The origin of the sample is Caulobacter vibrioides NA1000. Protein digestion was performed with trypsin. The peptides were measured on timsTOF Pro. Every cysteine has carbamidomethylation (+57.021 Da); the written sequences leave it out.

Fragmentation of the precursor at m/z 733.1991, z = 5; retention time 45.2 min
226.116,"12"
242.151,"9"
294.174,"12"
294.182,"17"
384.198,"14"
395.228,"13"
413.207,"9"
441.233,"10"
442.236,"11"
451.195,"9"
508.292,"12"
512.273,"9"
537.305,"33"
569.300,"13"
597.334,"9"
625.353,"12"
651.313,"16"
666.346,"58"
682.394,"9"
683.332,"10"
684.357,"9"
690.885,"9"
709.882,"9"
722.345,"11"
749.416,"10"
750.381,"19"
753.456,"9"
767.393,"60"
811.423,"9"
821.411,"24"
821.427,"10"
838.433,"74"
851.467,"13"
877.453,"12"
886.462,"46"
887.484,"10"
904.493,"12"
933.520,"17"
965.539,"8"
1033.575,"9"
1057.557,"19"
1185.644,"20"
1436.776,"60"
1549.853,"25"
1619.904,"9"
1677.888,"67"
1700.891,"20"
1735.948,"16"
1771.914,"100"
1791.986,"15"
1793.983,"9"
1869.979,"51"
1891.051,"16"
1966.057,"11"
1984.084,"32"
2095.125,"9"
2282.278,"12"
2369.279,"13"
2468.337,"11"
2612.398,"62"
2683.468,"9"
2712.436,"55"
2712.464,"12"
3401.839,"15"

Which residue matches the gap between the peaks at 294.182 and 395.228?
They sit 101.046 apart, and that matches threonine (T) (residue mass 101.048).

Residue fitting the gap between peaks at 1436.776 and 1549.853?
That is a gap of 113.077, so it matches leucine or isoleucine (L/I) (residue mass 113.084).

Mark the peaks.
294.182 y2 +FK | 395.228 y3 +T | 537.305 y5 +AA | 666.346 y6 +E | 767.393 y7 +T | 384.198 y7++ | 838.433 y8 +A | 1700.891 y16 | 1771.914 y17 +A | 886.462 y17++ | 1984.084 y19 +LV | 2468.337 y24 | 442.236 b4 | 684.357 b6 +LE | 1436.776 b14 | 1549.853 b15 +L | 1791.986 b17 +EL | 1891.051 b18 +V | 2612.398 b25 | 904.493 b26+++ +V | 821.411 y8-NH3 | 877.453 y17-H2O++ | 1966.057 y19-H2O | 2095.125 y20-H2O | 3401.839 y33-NH3 | 226.116 b2-H2O | 709.882 b14-H2O++ | 887.484 b17-H2O++ | 413.207 PTDV internal | 441.233 PTLE internal | 451.195 HPTD internal | 512.273 PTLEA internal | 625.353 PTLEAL internal

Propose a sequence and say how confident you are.
DKPTLEALKPTGQGLELVAVTHPTDVIATEAATFK - 99%